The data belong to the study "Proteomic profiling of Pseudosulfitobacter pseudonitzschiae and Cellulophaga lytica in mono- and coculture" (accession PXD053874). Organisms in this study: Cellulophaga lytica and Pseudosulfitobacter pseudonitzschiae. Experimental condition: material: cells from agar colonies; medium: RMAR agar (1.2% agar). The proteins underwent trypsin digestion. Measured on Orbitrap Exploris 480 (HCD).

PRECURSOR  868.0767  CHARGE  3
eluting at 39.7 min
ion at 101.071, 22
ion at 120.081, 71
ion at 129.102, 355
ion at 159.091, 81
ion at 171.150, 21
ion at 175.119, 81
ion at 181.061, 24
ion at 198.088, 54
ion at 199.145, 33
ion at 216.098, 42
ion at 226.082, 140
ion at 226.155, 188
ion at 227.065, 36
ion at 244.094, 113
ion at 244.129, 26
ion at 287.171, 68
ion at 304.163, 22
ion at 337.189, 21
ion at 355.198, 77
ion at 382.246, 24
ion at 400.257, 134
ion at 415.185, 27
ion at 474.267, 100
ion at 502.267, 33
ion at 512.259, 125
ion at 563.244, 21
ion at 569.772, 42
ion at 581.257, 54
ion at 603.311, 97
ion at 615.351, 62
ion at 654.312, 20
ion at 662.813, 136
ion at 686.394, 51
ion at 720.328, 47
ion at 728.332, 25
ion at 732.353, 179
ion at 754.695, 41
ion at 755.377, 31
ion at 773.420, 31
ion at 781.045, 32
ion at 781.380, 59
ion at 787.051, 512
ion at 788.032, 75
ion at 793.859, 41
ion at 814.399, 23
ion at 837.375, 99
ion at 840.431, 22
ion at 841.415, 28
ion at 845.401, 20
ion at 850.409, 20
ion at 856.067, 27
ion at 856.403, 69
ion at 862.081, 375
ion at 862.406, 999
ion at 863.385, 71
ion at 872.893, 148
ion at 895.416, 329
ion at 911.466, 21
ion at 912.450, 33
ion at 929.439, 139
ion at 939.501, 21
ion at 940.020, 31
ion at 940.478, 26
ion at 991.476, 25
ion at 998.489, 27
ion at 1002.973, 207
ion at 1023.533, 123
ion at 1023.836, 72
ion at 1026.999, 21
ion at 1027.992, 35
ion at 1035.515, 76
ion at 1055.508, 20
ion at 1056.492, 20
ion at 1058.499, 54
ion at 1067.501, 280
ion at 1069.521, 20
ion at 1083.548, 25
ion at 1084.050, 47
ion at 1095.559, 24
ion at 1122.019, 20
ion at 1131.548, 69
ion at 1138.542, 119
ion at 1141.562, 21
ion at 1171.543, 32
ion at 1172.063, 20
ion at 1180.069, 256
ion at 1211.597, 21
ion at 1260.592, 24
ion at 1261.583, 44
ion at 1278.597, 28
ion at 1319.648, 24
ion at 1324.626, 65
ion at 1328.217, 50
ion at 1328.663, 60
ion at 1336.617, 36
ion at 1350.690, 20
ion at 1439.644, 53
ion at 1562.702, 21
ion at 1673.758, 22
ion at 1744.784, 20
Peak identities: 175.12 is y1; 304.16 is y2; 474.27 is y4; 603.31 is y5; 732.35 is y6; 895.42 is y7; 512.26 is y8(2+); 1138.54 is y9; 569.77 is y9(2+); 1324.63 is y10; 662.81 is y10(2+); 1439.64 is y11; 720.33 is y11(2+); 793.86 is y12(2+); 1673.76 is y13; 837.38 is y13(2+); 1744.78 is y14; 872.89 is y14(2+); 929.44 is y15(2+); 1002.97 is y16(2+); 1067.50 is y17(2+); 1131.55 is y18(2+); 754.70 is y18(3+); 1180.07 is y19(2+); 787.05 is y19(3+); 244.09 is b2; 1278.60 is b11; 1058.50 is y17-H2O(2+); 1171.54 is y19-NH3(2+); 226.08 is b2-H2O; 227.07 is b2-NH3; 581.26 is b5-NH3; 728.33 is b6-NH3; 840.43 is b7-H2O; 841.42 is b7-NH3; 911.47 is b8-H2O; 912.45 is b8-NH3; 998.49 is b9-H2O; 1260.59 is b11-H2O; 1261.58 is b11-NH3; 845.40 is b14-H2O(2+); 101.07 is a1; 216.10 is a2; 862.08 is p-H2O(3+); 862.41 is p-NH3(3+); 226.16 is internal PK; 244.13 is internal DK; 337.19 is internal PKE-H2O; 355.20 is internal PKE; 502.27 is internal PKEF; 615.35 is internal PKEFL; 120.08 is imm(F); 159.09 is imm(W)
Candidate: QDPKEFLASFDWDKYEEGIER
ID confidence: secure, 99%
Alternative assignments: none in contention
Calculated monoisotopic mass: 2601.2023 Da
Bonds covered: 18 of 20
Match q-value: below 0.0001
Species: Cellulophaga lytica
Residues whose order the peaks leave open: Q1-D2, G18-I19